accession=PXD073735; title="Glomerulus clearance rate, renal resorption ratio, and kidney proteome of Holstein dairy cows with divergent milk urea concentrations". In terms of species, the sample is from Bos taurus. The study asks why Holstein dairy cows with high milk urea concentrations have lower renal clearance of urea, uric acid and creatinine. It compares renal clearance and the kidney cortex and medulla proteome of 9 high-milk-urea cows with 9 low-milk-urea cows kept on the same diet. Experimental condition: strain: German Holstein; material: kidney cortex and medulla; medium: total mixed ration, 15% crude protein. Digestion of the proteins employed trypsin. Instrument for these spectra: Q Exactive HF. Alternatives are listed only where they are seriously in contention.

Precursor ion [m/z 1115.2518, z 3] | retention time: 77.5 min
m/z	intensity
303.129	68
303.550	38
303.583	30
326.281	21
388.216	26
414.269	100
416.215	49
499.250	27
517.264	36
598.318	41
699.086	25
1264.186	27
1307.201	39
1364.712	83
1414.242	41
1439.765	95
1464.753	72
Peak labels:
303.129	b3+
388.216	a4+
414.269	y4+
416.215	b4+
499.250	b5-H2O+
517.264	b5+
598.318	b6-H2O+
1307.201	y26++
1364.712	y27++
1414.242	y28++
1439.765	y14+
1464.753	y29++
Leading candidate: STNITVDSGGFDELGGLLKPTVASQNQSLPVAK
Chance of being right: 0.60